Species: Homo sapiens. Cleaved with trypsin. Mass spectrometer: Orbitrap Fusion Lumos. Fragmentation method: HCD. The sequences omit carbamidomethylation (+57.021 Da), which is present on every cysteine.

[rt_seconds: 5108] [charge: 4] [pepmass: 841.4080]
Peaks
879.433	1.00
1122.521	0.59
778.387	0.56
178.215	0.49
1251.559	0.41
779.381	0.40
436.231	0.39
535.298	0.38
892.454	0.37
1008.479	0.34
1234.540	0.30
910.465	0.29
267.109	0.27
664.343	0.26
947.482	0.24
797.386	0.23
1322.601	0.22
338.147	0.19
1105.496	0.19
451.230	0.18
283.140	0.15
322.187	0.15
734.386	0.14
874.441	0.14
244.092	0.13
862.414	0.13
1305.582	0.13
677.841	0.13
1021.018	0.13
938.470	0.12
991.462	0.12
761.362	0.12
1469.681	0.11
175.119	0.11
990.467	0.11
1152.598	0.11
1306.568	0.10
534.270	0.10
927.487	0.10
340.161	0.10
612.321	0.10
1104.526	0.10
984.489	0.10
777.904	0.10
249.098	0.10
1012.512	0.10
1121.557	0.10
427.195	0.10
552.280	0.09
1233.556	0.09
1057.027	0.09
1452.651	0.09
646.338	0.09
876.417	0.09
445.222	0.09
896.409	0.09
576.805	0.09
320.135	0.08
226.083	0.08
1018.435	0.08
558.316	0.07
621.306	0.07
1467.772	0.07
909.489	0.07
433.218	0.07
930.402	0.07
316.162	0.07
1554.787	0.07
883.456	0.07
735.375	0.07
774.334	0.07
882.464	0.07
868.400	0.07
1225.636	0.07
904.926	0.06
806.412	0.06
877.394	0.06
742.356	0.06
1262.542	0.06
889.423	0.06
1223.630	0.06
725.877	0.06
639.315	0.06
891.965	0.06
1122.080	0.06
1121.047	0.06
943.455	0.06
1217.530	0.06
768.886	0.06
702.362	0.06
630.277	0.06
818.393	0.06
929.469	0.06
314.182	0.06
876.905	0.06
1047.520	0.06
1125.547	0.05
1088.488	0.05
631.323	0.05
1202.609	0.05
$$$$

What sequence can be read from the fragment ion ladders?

Precursor neutral mass is 3361.603 Da (m/z 841.4080, charge state 4+).

The y ions, taken from the C-terminus, build up from water plus a proton (19.018):
y1 175.119: +156.101 = R
y2 322.187: +147.068 = F
y3 436.231: +114.044 = N
y4 535.298: +99.067 = V
y5 664.343: +129.045 = E
y6 778.387: +114.044 = N
y7 879.433: +101.046 = T
y8 1008.479: +129.046 = E
y9 1122.521: +114.042 = N
y10 1251.559: +129.038 = E
y11 1322.601: +71.042 = A
y12 1469.681: +147.080 = F
Delta mass, final y ion to intact peptide (MH+): 1892.93 = an unresolved gap

For the b series, read from the N-terminus and start from a proton (1.007):
b2 267.109: +266.102 = perhaps E + H (order unknown)
b3 338.147: +71.038 = A
b4 451.230: +113.083 = L/I
b5 552.280: +101.050 = T
b6 639.315: +87.035 = S
b8 797.386: +158.071 = perhaps A + S, or G + T (order unknown)
b9 910.465: +113.079 = L/I
b 1152.598: +242.133 = perhaps E + L/I, or K + N (order unknown)
b 1223.630: +71.032 = A
b 1467.772: +244.142 = perhaps L/I + M (order unknown)
b 1554.787: +87.015 = S

Between the cleavages of b 1554.787 and y 1469.681, by the precursor mass: 339.15 = an unresolved gap

So far the sequence reads [266.102 Da]ALTS[158.071 Da]L[242.133 Da]A[244.142 Da]S[339.15 Da]FAENETNEVNFR, with masses in place of the unread parts. L = Leu or Ile.

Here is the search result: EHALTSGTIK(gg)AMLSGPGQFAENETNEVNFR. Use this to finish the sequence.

266.102 Da is EH, whose residues add up to 266.102.
158.071 Da is GT, whose residues add up to 158.069.
242.133 Da is K(gg), whose residues add up to 242.138.
244.142 Da is ML, whose residues add up to 244.125.
339.15 Da is GPGQ, whose residues add up to 339.154.
Peptide mass: 3361.600 Da (calculated).

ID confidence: 98%
Ion assignments: [(175.12, "y1"), (226.08, "internal-EN-H2O"), (244.09, "internal-EN"), (249.10, "b2-H2O"), (267.11, "b2"), (283.14, "internal-PGQ"), (314.18, "internal-K(gg)A"), (320.14, "b3-H2O"), (322.19, "y2"), (338.15, "b3"), (340.16, "internal-GPGQ"), (433.22, "b4-H2O"), (436.23, "y3"), (445.22, "internal-K(gg)AM"), (451.23, "b4"), (534.27, "b5-H2O"), (535.30, "y4"), (552.28, "b5"), (576.81, "b10++"), (612.32, "b11++"), (621.31, "b6-H2O"), (639.32, "b6"), (646.34, "y5-H2O"), (664.34, "y5"), (677.84, "b12++"), (725.88, "b13-NH3++"), (734.39, "b13++"), (761.36, "y6-NH3"), (768.89, "b14-H2O++"), (777.90, "b14++"), (778.39, "y6"), (779.38, "b8-H2O"), (797.39, "b8"), (806.41, "b15++"), (818.39, "y21+++"), (862.41, "b24+++"), (874.44, "b17-H2O++"), (876.42, "y15++"), (879.43, "y7"), (883.46, "b17++"), (892.45, "b9-H2O"), (896.41, "y16-NH3++"), (904.93, "y16++"), (910.47, "b9"), (938.47, "b18-H2O++"), (943.46, "b26+++"), (947.48, "b18++"), (990.47, "y8-H2O"), (991.46, "y8-NH3"), (1008.48, "y8"), (1012.51, "b19-NH3++"), (1021.02, "b19++"), (1047.52, "b20-H2O++"), (1104.53, "y9-H2O"), (1105.50, "y9-NH3"), (1121.05, "b21++"), (1121.56, "b21++ isotope"), (1122.52, "y9"), (1152.60, "b10"), (1223.63, "b11"), (1233.56, "y10-H2O"), (1234.54, "y10-NH3"), (1251.56, "y10"), (1305.58, "y11-NH3"), (1322.60, "y11"), (1452.65, "y12-NH3"), (1467.77, "b13"), (1469.68, "y12"), (1554.79, "b14")]